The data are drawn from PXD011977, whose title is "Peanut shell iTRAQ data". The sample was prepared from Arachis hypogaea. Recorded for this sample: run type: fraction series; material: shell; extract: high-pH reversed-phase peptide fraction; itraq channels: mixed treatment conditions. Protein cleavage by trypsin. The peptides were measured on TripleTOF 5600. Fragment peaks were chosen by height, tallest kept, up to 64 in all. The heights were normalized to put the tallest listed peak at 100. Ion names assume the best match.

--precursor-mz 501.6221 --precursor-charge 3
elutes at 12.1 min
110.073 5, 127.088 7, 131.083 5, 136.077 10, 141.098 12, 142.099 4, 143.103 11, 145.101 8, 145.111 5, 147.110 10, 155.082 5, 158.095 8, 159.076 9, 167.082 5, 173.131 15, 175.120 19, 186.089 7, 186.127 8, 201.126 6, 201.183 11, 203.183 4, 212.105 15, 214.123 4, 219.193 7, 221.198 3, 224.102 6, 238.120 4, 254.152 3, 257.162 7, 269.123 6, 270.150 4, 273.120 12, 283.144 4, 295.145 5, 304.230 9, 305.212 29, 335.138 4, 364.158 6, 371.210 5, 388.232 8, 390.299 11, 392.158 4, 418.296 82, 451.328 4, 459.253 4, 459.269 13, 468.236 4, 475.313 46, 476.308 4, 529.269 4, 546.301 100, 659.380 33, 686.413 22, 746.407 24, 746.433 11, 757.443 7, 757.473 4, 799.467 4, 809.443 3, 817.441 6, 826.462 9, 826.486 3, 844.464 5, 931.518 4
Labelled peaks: y1 (175.120); y3 (388.232); y4 (459.269); y5 (546.301); y6 (659.380); y7 (746.407); y8 (817.441); b1 (418.296); b2 (475.313); b4 (686.413); b5 (757.443); y1-NH3 (158.095); y2-NH3 (257.162); y3-NH3 (371.210); y5-NH3 (529.269); b6-H2O (826.462); a1 (390.299); internal GP-CO (127.088); internal AS-CO (131.083); internal GP (155.082); internal AS (159.076); internal GPN (269.123); internal NAS (273.120); whole tag (305.212)
Sequence: (itraq8)-IGPNASISANVR (confident, 99%)
Modified residues: an iTRAQ 8-plex tag on the N-terminus
Molecular formula: C57[13C]7H111N20[15N]O20
Intensity explained: 66%
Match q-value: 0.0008
Protein: Uncharacterized protein (Ahy_B05g076064, A0A444Z2V2)
Measured neutral mass: 1501.844 Da